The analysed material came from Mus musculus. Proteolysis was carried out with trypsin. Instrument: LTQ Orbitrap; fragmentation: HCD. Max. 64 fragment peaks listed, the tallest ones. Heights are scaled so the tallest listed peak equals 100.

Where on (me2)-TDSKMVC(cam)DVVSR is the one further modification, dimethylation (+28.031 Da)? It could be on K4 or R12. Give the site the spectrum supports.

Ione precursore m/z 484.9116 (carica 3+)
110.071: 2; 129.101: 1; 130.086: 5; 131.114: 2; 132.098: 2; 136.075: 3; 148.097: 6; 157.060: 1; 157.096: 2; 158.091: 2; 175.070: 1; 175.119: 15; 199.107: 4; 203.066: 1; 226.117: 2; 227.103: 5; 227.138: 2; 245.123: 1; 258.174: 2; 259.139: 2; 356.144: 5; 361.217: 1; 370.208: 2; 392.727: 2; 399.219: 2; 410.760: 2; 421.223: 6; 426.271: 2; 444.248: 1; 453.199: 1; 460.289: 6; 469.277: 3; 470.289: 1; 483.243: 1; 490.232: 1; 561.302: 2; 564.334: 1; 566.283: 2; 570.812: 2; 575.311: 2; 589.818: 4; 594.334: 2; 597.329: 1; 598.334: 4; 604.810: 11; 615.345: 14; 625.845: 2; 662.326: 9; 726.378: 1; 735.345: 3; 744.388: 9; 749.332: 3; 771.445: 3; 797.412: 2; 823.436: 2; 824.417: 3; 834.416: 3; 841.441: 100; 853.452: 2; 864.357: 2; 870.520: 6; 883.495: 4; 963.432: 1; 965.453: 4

The modification resides on K4; written in full, (me2)-TDSK(me2)MVC(cam)DVVSR. Judged by y1 at 175.119, y4 at 460.289 and y8 at 965.453, the fit is to K4 and not to R12.

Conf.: 90%
Annotated peaks:
y1	175.119
y3	361.217
y4	460.289
y5	575.311
y6	735.345
y7	834.416
y8	965.453
y9^2	561.302
y10^2	604.810
y11^2	662.326
b1	130.086
y1-17	158.091
y2-17	245.123
b2-18	227.103
internal-DSK(me2)M	490.232